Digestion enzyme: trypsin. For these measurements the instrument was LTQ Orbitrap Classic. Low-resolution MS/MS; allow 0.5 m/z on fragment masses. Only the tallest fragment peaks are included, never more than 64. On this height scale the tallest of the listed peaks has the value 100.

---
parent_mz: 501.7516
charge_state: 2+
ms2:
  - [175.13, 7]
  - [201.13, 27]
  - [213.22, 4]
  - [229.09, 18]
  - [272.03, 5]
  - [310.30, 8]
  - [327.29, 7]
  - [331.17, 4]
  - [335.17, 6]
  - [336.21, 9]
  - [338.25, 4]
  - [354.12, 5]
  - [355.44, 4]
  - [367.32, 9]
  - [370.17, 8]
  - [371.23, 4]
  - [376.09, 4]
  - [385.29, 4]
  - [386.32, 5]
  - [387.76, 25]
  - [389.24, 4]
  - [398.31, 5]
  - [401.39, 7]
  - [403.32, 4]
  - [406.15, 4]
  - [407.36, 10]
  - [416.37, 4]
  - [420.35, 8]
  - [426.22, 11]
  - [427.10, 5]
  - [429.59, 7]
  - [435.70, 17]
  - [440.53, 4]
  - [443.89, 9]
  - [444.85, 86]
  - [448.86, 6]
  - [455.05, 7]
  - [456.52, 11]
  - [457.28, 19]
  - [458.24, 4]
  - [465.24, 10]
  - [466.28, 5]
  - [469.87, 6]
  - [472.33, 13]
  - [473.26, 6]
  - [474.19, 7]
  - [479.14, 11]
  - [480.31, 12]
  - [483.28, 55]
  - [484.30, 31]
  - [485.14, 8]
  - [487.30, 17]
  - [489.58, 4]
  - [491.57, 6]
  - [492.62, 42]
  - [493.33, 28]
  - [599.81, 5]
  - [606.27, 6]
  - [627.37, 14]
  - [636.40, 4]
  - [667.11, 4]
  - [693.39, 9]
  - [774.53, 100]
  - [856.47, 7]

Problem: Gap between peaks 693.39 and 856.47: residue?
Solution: The spacing comes out at 163.08. That corresponds to tyrosine (Y), residue mass 163.06.

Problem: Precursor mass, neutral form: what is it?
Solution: 1001.489 Da, calculated as (m/z − 1.00728) × 2.

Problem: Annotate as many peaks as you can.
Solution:
774.53,y(6)+
492.62,parent-H2O++
201.13,a(2)+
387.76,y(6)++
229.09,b(2)+
627.37,y(5)+
480.31,y(4)+
693.39,b(6)+
367.32,y(3)+
310.30,y(2)+
856.47,b(7)+
636.40,b(5)+

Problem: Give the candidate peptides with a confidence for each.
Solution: DLFM[Oxidation]LGYK - 99%

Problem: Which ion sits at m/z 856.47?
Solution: You are looking at b(7)+ at m/z 856.47, which corresponds to the first 7 residues (DLFMLGY), charge 1+.

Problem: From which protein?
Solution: Tetratricopeptide repeat protein (GAO51_05785, A0A6I0PF42), residues 416 to 423 (other genes whose proteins hold it: 2).

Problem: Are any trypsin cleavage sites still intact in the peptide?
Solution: The peptide contains none.

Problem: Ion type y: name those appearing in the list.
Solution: y2, y3, y4, y5 and y6.